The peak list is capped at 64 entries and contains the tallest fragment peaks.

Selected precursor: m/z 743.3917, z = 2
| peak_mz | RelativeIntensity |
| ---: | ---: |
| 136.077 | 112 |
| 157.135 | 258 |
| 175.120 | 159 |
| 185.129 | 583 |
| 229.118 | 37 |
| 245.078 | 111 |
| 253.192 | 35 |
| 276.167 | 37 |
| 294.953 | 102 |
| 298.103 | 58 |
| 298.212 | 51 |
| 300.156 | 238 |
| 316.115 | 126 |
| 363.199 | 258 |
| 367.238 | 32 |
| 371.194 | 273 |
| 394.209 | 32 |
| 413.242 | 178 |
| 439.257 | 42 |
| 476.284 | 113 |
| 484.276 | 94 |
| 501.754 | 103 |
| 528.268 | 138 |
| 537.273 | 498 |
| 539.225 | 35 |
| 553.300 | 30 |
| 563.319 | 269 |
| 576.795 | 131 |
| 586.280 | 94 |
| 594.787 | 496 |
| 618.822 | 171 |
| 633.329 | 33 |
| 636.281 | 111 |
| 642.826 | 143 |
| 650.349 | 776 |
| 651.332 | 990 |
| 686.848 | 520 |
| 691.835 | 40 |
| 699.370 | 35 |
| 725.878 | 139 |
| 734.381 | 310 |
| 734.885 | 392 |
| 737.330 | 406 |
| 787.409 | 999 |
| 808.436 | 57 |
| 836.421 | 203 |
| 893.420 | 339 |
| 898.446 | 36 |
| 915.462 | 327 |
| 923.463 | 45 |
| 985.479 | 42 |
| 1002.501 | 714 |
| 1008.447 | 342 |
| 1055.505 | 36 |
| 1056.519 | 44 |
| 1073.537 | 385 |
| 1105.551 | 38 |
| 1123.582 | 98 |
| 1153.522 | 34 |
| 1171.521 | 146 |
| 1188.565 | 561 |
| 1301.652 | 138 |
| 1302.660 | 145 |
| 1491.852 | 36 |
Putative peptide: LALDASQHSSLSTR
Confidence in the match: high
Lower-ranked matches: n/a
Chemical formula: C61H104N20O23
Error: +7.1 ppm
Share of listed intensity explained: 77%
Bonds covered: 13 of 13
Source protein: Thioredoxin domain-containing protein 15 (TXNDC15, Q96J42)
Residues: 243-256
Taxon: Homo sapiens
Assigned peaks:
a2	157.135
y1	175.120
b2	185.129
int. LD	229.118
y2	276.167
b3	298.212
int. ALD	300.156
y3	363.199
int. ALDA	371.194
y7 2+	394.209
b4	413.242
y4	476.284
b5	484.276
y9 2+	501.754
y10-H2O 2+	528.268
y10 2+	537.273
b6-H2O	553.300
y5	563.319
y11 2+	594.787
y6-NH3	633.329
y6	650.349
y12 2+	651.332
y13 2+	686.848
b7	699.370
precursor-H2O 2+	734.381
precursor-H2O 2+ iso1	734.885
y7	787.409
y8-NH3	898.446
y8	915.462
b9	923.463
y9-NH3	985.479
y9	1002.501
y10-NH3	1056.519
y10	1073.537
b11	1123.582
y11	1188.565
y12	1301.652
y12 iso1	1302.660

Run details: Sample: Homo sapiens. The experiment used HCD for fragmentation.